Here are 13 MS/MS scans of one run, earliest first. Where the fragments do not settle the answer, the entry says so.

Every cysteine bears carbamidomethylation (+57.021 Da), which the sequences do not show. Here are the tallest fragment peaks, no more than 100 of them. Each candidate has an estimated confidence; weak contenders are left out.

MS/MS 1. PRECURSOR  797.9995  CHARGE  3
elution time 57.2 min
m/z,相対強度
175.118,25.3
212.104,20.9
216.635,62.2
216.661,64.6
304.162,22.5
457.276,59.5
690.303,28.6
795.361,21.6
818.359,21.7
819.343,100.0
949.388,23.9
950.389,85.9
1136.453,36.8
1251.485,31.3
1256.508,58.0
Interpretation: IGETHEGASQMDWMEQEQ(deam)ER (prob. 60%); IGETHEGASQMDWMEQ(deam)EQER (prob. 30%)
Positional isomers that this scan does not fully resolve.
From protein: Elongation factor G (fusA, Q8DVV4)
Assignments (first sequence): [(175.118, "y1"), (304.162, "y2"), (690.303, "y5"), (795.361, "b8"), (819.343, "y6"), (950.389, "y7"), (1136.453, "y8"), (1251.485, "y9"), (1256.508, "b12")]

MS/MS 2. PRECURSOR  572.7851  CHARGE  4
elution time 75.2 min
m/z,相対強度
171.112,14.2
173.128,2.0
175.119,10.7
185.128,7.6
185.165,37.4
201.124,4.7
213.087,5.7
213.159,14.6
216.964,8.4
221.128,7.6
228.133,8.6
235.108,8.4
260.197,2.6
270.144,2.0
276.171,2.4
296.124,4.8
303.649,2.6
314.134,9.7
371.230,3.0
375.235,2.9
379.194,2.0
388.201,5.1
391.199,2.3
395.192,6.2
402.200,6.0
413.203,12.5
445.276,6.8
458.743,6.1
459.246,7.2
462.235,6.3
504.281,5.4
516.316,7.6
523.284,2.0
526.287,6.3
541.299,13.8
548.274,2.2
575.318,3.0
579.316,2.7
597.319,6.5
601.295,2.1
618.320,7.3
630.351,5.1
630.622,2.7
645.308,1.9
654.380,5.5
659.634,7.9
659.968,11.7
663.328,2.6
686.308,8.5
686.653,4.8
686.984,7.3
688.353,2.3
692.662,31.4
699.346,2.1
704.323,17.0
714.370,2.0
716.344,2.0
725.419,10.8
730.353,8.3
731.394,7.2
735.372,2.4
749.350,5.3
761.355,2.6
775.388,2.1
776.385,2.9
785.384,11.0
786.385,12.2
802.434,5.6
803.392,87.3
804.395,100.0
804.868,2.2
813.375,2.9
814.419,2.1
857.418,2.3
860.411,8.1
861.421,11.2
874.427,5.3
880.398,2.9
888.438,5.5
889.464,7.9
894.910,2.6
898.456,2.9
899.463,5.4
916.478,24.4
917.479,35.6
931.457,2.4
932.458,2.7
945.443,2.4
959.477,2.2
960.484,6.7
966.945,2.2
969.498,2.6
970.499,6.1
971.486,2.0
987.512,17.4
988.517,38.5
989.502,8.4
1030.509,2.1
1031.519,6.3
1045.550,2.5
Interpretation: no confident match

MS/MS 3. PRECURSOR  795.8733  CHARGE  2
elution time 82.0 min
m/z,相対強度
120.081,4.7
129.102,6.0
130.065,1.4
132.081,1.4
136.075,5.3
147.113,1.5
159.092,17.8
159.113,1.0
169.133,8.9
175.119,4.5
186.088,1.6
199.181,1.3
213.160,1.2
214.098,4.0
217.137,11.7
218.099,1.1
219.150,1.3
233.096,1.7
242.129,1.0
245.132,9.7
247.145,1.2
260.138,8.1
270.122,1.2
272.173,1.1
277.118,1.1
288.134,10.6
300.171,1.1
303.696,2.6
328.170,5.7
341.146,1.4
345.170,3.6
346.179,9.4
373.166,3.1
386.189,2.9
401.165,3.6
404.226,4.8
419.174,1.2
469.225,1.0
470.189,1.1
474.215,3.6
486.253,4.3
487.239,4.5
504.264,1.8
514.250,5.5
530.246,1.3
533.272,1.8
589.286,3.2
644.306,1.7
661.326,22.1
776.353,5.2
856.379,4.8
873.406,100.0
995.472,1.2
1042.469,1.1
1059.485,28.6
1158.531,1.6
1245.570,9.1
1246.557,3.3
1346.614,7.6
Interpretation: LMTWWPDQETQR (prob. 99%)
Backbone bonds with an ion: 9 of 11; From protein: Glucosyltransferase-SI (gtfC, P13470)
Assignments: [(159.092, "Imm-W"), (175.119, "y1"), (217.137, "a2"), (233.096, "int(MT)"), (245.132, "b2"), (260.138, "int(TW-CO)"), (270.122, "int(TW-H2O)"), (288.134, "int(TW)"), (328.170, "b3-H2O"), (341.146, "int(PDQ)"), (345.170, "int(WW-CO)"), (346.179, "b3"), (373.166, "int(WW)"), (401.165, "int(MTW-H2O)"), (404.226, "y3"), (419.174, "int(MTW)"), (470.189, "int(PDQE)"), (474.215, "int(TWW)"), (514.250, "b4-H2O"), (530.246, "y8^2+"), (533.272, "y4"), (644.306, "y5-NH3"), (661.326, "y5"), (776.353, "y6"), (856.379, "y7-NH3"), (873.406, "y7"), (1059.485, "y8"), (1245.570, "y9"), (1346.614, "y10")]

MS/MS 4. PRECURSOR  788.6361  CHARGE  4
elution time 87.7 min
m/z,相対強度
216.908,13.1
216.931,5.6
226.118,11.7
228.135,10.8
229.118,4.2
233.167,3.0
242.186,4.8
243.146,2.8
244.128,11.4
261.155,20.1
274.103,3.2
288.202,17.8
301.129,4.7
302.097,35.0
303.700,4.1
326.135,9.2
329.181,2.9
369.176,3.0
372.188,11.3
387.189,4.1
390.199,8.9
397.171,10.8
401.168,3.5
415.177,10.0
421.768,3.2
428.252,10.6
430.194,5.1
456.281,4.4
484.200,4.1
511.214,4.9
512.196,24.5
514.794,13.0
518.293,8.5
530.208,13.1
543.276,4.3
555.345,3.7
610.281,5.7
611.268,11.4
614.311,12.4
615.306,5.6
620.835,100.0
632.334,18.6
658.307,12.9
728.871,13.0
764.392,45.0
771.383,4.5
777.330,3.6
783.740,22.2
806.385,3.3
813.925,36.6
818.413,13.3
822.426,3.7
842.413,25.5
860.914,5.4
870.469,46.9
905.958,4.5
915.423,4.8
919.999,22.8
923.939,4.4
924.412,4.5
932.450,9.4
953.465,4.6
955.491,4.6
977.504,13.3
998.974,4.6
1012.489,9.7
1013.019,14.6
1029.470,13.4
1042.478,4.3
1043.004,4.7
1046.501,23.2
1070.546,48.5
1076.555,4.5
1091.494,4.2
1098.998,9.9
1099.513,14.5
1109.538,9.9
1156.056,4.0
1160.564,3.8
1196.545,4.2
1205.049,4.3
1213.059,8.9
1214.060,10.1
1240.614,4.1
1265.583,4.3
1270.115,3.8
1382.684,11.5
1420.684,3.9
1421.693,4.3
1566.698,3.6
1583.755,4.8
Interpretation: ALKN(deam)GEIDINSFQHYNFLNNWNKENK (prob. 98%)
Backbone bonds with an ion: 15 of 25
Assignments: [(243.146, "y2-H2O"), (244.128, "y2-NH3"), (261.155, "y2"), (302.097, "int(N(deam)GE)"), (372.188, "y3-H2O"), (390.199, "y3"), (428.252, "b4"), (430.194, "int(KN(deam)GE)"), (518.293, "y4"), (614.311, "b6"), (615.306, "y5-NH3"), (632.334, "y5"), (818.413, "y6"), (842.413, "b8"), (860.914, "y13^2+"), (915.423, "y7-NH3"), (932.450, "y7"), (955.491, "b9"), (1029.470, "y8-NH3"), (1046.501, "y8"), (1098.998, "y17^2+"), (1213.059, "y19^2+"), (1420.684, "y11"), (1421.693, "y11 M+1"), (1583.755, "y12")]

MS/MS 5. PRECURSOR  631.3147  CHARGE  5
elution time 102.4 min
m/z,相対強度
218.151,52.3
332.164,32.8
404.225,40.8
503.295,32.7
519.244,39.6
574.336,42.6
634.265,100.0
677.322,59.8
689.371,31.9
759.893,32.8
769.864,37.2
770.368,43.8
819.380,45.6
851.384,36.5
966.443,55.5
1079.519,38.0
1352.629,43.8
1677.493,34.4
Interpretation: FKQVNAYATAPLFYSVGDTLFGKN(deam)GEDAK (prob. 90%)
Backbone bonds with an ion: 11 of 28; From protein: Maltose/maltodextrin ABC transporter, sugar-binding protein MalX (malX, Q8DT28)
Assignments: [(218.151, "y2"), (404.225, "b3"), (503.295, "b4"), (519.244, "y5"), (634.265, "y6"), (769.864, "y15^2+"), (770.368, "y15^2+ M+1"), (819.380, "y8"), (851.384, "y16^2+"), (966.443, "y9"), (1079.519, "y10"), (1352.629, "y13")]

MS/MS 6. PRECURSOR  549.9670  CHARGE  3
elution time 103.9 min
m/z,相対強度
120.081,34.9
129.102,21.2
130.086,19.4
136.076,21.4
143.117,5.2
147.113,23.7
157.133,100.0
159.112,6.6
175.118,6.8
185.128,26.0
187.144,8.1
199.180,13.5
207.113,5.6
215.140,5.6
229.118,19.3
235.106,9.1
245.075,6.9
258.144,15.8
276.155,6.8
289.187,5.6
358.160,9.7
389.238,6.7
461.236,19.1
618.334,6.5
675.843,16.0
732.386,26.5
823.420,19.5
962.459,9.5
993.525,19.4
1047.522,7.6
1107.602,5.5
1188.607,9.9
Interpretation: no reliable match

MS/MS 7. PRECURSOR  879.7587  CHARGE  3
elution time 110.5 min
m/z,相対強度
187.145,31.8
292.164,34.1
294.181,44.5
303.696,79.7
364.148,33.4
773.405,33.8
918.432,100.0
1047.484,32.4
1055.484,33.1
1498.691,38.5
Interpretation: YKSEFIEQLSQDLHAYDFQFK with an M+1 precursor (prob. 85%); anything else (prob. 15%)
Backbone bonds with an ion: 5 of 20; From protein: Ribonucleoside-diphosphate reductase (SMU_668c, Q8DV42)
Assignments: [(292.164, "b2"), (294.181, "y2"), (364.148, "int(SEF)"), (918.432, "y7"), (1055.484, "y8"), (1498.691, "y12")]

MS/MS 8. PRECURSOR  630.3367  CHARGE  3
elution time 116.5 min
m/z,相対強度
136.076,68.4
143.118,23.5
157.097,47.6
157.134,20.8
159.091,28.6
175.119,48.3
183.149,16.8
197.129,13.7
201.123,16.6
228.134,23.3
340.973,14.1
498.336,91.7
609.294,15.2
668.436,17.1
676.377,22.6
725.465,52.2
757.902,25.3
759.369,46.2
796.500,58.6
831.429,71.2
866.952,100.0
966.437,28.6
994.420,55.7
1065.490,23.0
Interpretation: GVAFYYEAAVAGGIPILR, carrying a sodium ion in place of a proton (+21.982 Da) at an undetermined site (prob. 90%)
From protein: Homoserine dehydrogenase (IGS65_003390, A0AAX1K4B2)
Assignments: [(136.076, "Imm-Y"), (157.097, "b2"), (175.119, "y1"), (228.134, "b3"), (498.336, "y4"), (668.436, "y6"), (676.377, "y13^2+"), (725.465, "y7"), (757.902, "y14^2+"), (796.500, "y8"), (831.429, "y15^2+"), (866.952, "y16^2+"), (966.437, "a9"), (994.420, "b9")]

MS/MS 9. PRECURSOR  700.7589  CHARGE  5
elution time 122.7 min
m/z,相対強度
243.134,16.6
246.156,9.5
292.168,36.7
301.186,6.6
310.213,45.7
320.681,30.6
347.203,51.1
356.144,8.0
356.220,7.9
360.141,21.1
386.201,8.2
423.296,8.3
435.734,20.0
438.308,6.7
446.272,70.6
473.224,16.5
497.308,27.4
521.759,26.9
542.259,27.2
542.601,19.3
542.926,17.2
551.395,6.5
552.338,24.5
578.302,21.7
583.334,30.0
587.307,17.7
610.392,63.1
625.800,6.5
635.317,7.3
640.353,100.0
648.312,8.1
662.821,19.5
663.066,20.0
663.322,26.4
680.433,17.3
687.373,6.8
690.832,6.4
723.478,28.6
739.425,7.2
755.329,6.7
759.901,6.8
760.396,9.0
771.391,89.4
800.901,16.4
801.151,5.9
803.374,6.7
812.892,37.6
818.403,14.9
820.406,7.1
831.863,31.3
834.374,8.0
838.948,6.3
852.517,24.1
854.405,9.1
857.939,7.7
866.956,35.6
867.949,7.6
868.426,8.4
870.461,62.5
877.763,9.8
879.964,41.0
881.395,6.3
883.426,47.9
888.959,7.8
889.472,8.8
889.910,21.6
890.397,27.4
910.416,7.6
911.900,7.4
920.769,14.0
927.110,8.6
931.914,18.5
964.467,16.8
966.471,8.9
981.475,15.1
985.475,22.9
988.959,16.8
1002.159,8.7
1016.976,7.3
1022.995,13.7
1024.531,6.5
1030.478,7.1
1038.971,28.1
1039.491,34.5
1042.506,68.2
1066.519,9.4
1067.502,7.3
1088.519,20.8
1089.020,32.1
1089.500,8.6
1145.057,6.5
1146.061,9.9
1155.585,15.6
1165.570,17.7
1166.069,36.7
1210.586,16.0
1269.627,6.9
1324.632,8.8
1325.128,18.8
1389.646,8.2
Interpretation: TAKPVILEPMMLVTITVPEENLGDVMGHVTAR and a calcium ion in place of two protons (+37.947 Da), position not fixed by the fragments (prob. 90%)
From protein: Elongation factor G (fusA, Q8DVV4)
Assignments: [(243.134, "int(LE)"), (246.156, "y2"), (292.168, "y5^2+"), (301.186, "b3"), (310.213, "int(PVI)"), (320.681, "y6^2+"), (347.203, "y3"), (356.220, "int(ILE)"), (360.141, "int(PMM)"), (386.201, "y7^2+"), (423.296, "int(PVIL)"), (435.734, "y8^2+"), (438.308, "int(KPVI)"), (446.272, "y4"), (473.224, "int(PMML)"), (497.308, "b5"), (521.759, "y10^2+"), (552.338, "int(PVILE)"), (578.302, "y11^2+"), (583.334, "y5"), (610.392, "b6"), (635.317, "y12^2+"), (640.353, "y6"), (690.832, "y13-H2O^2+"), (723.478, "b7"), (771.391, "y7"), (831.863, "y15^2+"), (852.517, "b8"), (870.461, "y8"), (881.395, "y16^2+"), (883.426, "y24^3+"), (931.914, "y17^2+"), (1030.478, "y19-NH3^2+"), (1042.506, "y10"), (1088.519, "y20^2+"), (1089.020, "y20^2+ M+1"), (1145.057, "y21^2+"), (1155.585, "y11"), (1210.586, "y22^2+"), (1269.627, "y12"), (1324.632, "y24^2+"), (1325.128, "y24^2+ M+1")]

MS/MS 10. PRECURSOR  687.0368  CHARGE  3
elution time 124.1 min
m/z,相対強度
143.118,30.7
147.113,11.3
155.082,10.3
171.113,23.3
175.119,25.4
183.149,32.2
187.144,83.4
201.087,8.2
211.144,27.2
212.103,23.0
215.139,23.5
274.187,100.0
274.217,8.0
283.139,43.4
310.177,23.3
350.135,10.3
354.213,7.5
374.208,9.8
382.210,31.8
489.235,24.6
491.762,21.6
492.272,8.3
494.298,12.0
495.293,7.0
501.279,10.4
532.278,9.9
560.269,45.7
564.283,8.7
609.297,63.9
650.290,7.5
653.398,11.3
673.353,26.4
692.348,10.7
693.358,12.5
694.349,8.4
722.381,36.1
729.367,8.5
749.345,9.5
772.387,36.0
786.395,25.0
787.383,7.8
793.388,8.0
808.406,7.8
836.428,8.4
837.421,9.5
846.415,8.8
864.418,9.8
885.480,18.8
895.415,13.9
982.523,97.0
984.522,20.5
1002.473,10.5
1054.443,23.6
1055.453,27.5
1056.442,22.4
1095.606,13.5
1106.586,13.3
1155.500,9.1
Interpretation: TIFGYPGGAVLPLYDAIYK with an M+1 precursor (prob. 99%)
Backbone bonds with an ion: 10 of 18; From protein: Acetolactate synthase (IGS65_006660, A0AAX1K113)
Assignments: [(147.113, "y1"), (187.144, "a2"), (212.103, "int(PGG)"), (215.139, "b2"), (283.139, "int(PGGA)"), (310.177, "y2"), (350.135, "int(YDA)"), (374.208, "int(PLY)"), (382.210, "int(PGGAV)"), (489.235, "int(PLYD)"), (491.762, "y8^2+"), (494.298, "y4"), (495.293, "int(PGGAVL)"), (560.269, "int(PLYDA)"), (564.283, "b5-H2O"), (673.353, "int(PLYDAI)"), (772.387, "y6"), (793.388, "b8"), (836.428, "a9"), (846.415, "b9-H2O"), (864.418, "b9"), (885.480, "y7"), (982.523, "y8"), (1095.606, "y9")]

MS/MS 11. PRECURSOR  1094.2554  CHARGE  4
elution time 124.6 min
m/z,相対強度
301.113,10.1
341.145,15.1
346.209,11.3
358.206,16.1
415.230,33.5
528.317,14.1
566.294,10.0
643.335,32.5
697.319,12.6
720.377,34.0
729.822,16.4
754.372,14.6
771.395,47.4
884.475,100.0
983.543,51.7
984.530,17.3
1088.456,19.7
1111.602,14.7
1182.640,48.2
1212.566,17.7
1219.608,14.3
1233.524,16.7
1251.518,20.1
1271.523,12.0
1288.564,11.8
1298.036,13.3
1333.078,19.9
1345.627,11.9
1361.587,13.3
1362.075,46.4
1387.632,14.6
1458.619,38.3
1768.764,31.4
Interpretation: RLPHTDYEEAMDYFKEYFEEAGPENEAQVIQDLGNPK with an M+1 precursor (prob. 85%); RLPHTDYEEAMDYFKEYFEEAGPEN(deam)EAQVIQDLGNPK (prob. 5%)
Either deamidation, or the instrument picked a heavier isotope.
Backbone bonds with an ion: 15 of 36; From protein: DUF1700 domain-containing protein (IGS65_000255, A0AAX1K2G3)
Assignments (first sequence): [(341.145, "int(PEN)"), (358.206, "y3"), (415.230, "y4"), (528.317, "y5"), (643.335, "y6"), (720.377, "b6"), (729.822, "b12^2+"), (754.372, "y7-NH3"), (771.395, "y7"), (884.475, "y8"), (983.543, "y9"), (1111.602, "y10"), (1182.640, "y11"), (1212.566, "b10"), (1288.564, "b20-H2O^2+"), (1333.078, "b21^2+"), (1361.587, "b22^2+"), (1458.619, "b12"), (1768.764, "b14")]

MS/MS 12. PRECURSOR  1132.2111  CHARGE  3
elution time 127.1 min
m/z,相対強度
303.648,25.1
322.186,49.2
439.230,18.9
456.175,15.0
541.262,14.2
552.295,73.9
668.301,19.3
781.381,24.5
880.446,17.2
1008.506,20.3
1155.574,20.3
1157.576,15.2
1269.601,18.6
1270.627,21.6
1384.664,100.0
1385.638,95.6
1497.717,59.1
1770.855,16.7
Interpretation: AHLMVPQDDINNLYSWLN(deam)NFQVLNDTYR (prob. 75%); AHLMVPQDDINNLYSWLNN(deam)FQVLNDTYR (prob. 10%)
Positional isomers that this scan does not fully resolve.
From protein: phosphoenolpyruvate carboxykinase (ATP) (IGS65_001645, A0AAX1K3W5)
Assignments (first sequence): [(322.186, "b3"), (439.230, "y3"), (552.295, "b5"), (668.301, "y5"), (781.381, "y6"), (880.446, "y7"), (1008.506, "y8"), (1155.574, "y9"), (1269.601, "y10"), (1384.664, "y11"), (1497.717, "y12"), (1770.855, "y14")]

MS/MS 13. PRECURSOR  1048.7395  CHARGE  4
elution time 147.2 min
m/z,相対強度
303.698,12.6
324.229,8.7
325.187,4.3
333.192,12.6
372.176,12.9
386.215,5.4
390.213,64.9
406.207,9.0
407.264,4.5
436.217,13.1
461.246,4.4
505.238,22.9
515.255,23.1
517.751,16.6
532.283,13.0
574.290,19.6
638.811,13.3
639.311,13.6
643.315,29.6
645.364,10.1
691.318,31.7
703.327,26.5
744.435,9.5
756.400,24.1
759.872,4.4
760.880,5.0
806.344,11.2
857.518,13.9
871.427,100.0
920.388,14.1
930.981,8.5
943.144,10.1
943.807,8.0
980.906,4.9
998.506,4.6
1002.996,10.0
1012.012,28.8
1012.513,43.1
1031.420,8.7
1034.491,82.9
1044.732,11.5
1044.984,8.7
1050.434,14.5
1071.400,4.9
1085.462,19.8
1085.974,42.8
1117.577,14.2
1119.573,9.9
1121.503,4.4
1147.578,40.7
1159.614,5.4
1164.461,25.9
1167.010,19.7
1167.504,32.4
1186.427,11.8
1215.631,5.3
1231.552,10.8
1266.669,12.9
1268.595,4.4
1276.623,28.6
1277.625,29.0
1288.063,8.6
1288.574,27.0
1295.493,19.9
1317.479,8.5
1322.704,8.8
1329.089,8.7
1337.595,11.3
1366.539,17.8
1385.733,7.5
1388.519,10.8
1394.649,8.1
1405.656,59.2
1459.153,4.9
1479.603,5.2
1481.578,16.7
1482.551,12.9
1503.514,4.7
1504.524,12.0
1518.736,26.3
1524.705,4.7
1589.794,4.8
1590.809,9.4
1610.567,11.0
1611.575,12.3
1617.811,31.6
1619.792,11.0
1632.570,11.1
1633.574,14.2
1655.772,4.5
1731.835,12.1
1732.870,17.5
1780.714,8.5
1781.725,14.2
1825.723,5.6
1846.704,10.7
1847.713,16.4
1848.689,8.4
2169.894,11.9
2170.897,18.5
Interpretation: RSAAEQIDYIEELVNKYPIITIEDAMDENDWDGWK plus a sodium ion in place of a proton (+21.982 Da), site not determined (prob. 90%)
From protein: Enolase (eno, Q8DTS9)
Assignments: [(324.229, "int(PII)"), (333.192, "y2"), (372.176, "int(IEE)"), (386.215, "b4"), (390.213, "y3"), (406.207, "int(NKY)"), (436.217, "b8^2+"), (505.238, "y4"), (515.255, "b5"), (517.751, "b9^2+"), (574.290, "b10^2+"), (638.811, "b11^2+"), (639.311, "b11^2+ M+1"), (643.315, "b6"), (691.318, "y5"), (703.327, "b12^2+"), (756.400, "b7"), (759.872, "b13^2+"), (806.344, "y6"), (871.427, "b8"), (920.388, "y7"), (1002.996, "b17-H2O^2+"), (1012.012, "b17^2+"), (1012.513, "b17^2+ M+1"), (1031.420, "y8-H2O"), (1034.491, "b9"), (1085.462, "y18^2+"), (1119.573, "a10"), (1147.578, "b10"), (1164.461, "y9"), (1167.010, "y19^2+"), (1167.504, "y19^2+ M+1"), (1215.631, "b21-NH3^2+"), (1276.623, "b11"), (1277.625, "b11 M+1"), (1288.063, "y21^2+"), (1295.493, "y10"), (1329.089, "y22-NH3^2+"), (1337.595, "y22^2+"), (1366.539, "y11"), (1405.656, "b12"), (1481.578, "y12"), (1518.736, "b13"), (1617.811, "b14"), (1632.570, "y13"), (1633.574, "y13 M+1"), (1731.835, "b15"), (1846.704, "y15"), (1847.713, "y15 M+1")]

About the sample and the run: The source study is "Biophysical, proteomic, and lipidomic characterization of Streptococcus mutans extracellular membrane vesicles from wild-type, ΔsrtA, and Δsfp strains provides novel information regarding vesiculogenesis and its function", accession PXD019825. This sample is of Streptococcus mutans serotype C origin. Peptides were generated by digestion with trypsin. Mass spectrometer: Q Exactive HF.